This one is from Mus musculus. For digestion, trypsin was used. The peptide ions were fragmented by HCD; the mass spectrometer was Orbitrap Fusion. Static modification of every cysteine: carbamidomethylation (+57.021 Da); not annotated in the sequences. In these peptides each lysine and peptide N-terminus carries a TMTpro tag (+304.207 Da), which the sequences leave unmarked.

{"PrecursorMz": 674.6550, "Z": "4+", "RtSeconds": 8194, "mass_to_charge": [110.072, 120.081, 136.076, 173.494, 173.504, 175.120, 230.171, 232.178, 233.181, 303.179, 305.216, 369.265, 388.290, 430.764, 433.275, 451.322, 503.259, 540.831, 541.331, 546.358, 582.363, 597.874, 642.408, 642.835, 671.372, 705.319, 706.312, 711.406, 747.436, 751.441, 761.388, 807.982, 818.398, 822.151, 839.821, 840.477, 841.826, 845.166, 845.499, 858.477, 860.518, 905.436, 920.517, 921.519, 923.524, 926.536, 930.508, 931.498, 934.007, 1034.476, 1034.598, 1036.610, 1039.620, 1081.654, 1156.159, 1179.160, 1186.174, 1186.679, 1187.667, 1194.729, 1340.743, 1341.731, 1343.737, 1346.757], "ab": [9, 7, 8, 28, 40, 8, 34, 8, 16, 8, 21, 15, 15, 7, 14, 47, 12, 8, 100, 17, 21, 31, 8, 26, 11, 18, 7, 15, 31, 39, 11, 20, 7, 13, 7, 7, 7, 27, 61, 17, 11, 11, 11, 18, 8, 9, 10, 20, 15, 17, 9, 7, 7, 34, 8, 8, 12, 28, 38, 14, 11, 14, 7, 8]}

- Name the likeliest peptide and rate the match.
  {"KQTDIPNKFEMK": "secure"}

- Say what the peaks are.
  120.081 imm. F; 305.216 cleaved tag; 369.265 b(1)++; 451.322 y(1); 541.331 b(4)++; 582.363 y(2); 597.874 b(5)++; 711.406 y(3); 751.441 y(7)++; 807.982 y(8)++; 858.477 y(4); 920.517 internal PNKFE; 1081.654 b(4); 1194.729 b(5)

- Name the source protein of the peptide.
  E3 ubiquitin-protein ligase NEDD4 (Nedd4, P46935), residues 522 to 533.

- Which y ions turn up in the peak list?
  y1, y2, y3, y4, y7 and y8.

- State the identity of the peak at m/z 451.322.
  Ion y(1) is the peak at m/z 451.322: the last residue (K), charge 1+.